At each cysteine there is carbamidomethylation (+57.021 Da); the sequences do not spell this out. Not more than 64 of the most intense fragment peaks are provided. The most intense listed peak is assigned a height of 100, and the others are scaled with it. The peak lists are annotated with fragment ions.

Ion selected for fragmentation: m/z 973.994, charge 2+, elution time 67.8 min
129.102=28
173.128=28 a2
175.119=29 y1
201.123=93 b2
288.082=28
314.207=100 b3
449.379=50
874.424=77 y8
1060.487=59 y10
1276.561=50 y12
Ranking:
1. SILIMLTDGEPTEGVTDR 90%
Modifications: none
Monoisotopic mass: 1945.9667 Da
Backbone bonds with an ion: 6 of 17
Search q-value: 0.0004
From protein: Inter-alpha-trypsin inhibitor heavy chain H1 (ITIH1, A0A9L0S1S1)
Protein positions: 395-412
Species: Equus caballus
Specificity: one end was not made by the enzyme

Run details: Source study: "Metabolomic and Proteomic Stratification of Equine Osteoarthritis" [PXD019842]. Organism of origin: Equus caballus. Enzyme: trypsin. The spectra were recorded on Q Exactive.